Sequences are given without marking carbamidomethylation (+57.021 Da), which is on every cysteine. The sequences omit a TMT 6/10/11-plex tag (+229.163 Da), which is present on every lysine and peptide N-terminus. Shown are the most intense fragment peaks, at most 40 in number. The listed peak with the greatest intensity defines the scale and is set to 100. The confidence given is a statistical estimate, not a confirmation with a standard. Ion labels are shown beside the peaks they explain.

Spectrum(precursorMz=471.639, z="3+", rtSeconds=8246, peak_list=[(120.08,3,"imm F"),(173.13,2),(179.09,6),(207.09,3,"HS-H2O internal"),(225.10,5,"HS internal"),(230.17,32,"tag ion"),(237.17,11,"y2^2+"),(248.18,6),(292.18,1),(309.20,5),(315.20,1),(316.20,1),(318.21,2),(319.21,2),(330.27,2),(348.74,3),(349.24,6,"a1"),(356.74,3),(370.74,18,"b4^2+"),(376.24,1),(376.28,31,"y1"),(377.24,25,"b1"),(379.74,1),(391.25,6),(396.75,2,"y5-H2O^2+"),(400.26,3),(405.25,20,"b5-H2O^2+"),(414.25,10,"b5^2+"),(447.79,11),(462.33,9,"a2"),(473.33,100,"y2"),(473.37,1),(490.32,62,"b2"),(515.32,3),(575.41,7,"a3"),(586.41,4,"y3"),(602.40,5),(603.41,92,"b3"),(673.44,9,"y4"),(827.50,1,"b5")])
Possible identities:
1. FLLHSLPK [99%]
Formula: C63[13C]8H115N13[15N]2O14
Share of listed intensity explained: 87%
Bonds covered: 7 of 7
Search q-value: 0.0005
Protein: Intraflagellar transport protein 122 homolog (IFT122, Q9HBG6)
Residues: 980-987
Organism: Homo sapiens
Measured neutral mass: 1411.895 Da
Order not fixed by the main ion series: none

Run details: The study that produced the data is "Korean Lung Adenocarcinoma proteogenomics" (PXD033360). Derived from Homo sapiens. The sample: material: lung tissue; clinical group: never-smoker lung adenocarcinoma without EGFR or ALK alteration; extract: tryptic peptides, high-pH reversed-phase fraction, global proteome; fraction: 10. The peptides come from proteins digested with trypsin. Note that the data were acquired on Q Exactive with HCD fragmentation.